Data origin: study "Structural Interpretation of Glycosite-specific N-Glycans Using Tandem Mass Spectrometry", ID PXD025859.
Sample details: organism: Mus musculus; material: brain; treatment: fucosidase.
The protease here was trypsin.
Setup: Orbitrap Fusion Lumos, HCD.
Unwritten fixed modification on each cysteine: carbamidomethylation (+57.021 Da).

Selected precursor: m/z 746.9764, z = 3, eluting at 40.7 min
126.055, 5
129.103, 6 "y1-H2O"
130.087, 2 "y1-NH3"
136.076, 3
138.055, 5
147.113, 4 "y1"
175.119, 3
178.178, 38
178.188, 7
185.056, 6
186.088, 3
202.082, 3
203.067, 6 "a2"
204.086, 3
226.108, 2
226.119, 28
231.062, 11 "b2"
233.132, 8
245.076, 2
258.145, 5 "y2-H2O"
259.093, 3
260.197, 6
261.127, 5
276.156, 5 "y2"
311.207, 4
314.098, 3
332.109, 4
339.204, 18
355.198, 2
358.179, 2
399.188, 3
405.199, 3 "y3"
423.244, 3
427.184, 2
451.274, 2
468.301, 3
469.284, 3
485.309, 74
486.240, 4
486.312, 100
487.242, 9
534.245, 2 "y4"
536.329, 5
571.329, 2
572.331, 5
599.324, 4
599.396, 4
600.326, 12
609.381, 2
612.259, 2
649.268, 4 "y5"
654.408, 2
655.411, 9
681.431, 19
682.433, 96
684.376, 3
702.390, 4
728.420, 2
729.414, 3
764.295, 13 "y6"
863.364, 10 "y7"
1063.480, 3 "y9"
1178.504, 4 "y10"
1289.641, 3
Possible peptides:
#1 DDSNEEENKDSLVDDEEEK (90%)
Modified residues: none
Theoretical neutral mass: 2237.8932 Da
Bond coverage: 10 of 18
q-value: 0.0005
Observed mass: 2237.907 Da
Residues whose order the peaks leave open: S3-K9, S11-L12